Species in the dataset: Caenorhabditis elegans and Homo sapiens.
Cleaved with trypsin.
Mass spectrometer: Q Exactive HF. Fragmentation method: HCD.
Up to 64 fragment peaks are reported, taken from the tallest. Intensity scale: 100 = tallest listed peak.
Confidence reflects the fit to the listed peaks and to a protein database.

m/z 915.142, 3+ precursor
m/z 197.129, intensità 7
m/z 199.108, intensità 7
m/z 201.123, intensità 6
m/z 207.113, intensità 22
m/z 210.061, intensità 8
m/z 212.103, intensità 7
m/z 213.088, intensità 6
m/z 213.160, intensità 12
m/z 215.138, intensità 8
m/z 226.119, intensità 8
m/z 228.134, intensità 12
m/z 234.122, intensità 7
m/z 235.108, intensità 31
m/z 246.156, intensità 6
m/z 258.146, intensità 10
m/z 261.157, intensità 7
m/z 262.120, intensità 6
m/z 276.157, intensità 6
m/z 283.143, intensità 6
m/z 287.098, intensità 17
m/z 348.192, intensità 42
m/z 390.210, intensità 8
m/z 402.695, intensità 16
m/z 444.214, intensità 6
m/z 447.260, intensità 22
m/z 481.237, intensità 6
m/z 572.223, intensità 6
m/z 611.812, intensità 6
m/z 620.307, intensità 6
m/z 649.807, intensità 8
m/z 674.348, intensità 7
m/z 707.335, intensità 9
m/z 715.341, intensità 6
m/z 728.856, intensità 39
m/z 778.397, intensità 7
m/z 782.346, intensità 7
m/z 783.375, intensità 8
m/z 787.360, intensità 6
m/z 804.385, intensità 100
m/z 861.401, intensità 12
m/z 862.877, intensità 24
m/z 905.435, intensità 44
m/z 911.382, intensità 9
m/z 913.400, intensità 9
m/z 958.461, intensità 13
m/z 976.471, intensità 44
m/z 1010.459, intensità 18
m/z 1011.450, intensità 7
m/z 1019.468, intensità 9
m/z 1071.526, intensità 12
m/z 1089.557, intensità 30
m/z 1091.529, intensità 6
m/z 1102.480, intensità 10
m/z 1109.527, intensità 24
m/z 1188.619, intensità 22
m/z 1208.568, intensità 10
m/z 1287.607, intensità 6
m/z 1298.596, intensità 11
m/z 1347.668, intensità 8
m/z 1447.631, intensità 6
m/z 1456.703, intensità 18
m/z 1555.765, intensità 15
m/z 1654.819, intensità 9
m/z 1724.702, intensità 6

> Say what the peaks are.
804.385 y7, 905.435 y8, 976.471 y9, 348.192 b3, 728.856 b13++, 235.108 b2, 1089.557 y10, 207.113 a2, 447.260 b4, 1188.619 y11, 1456.703 b13, 402.695 y7++, 1555.765 b14, 958.461 y9-H2O, 228.134 int(IN), 213.160 int(IV), 707.335 y6, 390.210 y3, 199.108 int(TP), 778.397 b14++, 620.307 y5, 444.214 y8-H2O++, 787.360 y7-NH3

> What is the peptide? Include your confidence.
SFIVVDINHSTNEVVLATPSTEQSR [confident, 99%]